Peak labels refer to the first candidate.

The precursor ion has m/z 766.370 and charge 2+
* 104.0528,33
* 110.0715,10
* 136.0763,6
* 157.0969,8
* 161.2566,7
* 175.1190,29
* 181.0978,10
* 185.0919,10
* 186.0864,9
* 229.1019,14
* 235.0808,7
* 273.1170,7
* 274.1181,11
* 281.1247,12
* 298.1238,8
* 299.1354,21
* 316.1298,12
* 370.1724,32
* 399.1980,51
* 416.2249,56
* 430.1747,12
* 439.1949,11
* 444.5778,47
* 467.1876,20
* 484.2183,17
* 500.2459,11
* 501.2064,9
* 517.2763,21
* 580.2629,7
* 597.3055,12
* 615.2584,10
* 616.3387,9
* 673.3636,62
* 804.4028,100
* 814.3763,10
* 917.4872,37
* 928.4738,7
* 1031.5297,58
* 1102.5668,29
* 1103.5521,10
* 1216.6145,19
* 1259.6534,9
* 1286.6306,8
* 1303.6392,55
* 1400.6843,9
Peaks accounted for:
| m/z | ion |
|---|---|
| 175.1190 | y1 |
| 416.2249 | y4 |
| 517.2763 | y5 |
| 616.3387 | y6 |
| 673.3636 | y7 |
| 804.4028 | y8 |
| 917.4872 | y9 |
| 1031.5297 | y10 |
| 1102.5668 | y11 |
| 1216.6145 | y12 |
| 1303.6392 | y13 |
| 1400.6843 | y14 |
| 229.1019 | b2 |
| 316.1298 | b3 |
| 430.1747 | b4 |
| 501.2064 | b5 |
| 615.2584 | b6 |
| 399.1980 | y4-NH3 |
| 500.2459 | y5-NH3 |
| 1286.6306 | y13-NH3 |
| 298.1238 | b3-H2O |
| 157.0969 | internal GV |
| 185.0919 | internal PS |
| 186.0864 | internal NA |
| 273.1170 | internal SNA |
| 281.1247 | internal PSN-H2O |
| 299.1354 | internal PSN |
| 370.1724 | internal PSNA |
| 484.2183 | internal PSNAN |
| 104.0528 | immonium M |
First choice: MPSNANIMGVTPGSR [99%]
Chemical formula: C62H106N20O21S2; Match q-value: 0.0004

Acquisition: Species sampled: Haloferax volcanii. Experimental condition: material: cytoplasmic extract, nickel affinity eluate; extract: His6-tag co-affinity isolation, tryptic digest. The proteins were cleaved with trypsin. Run on LTQ Orbitrap Velos, fragmented with HCD.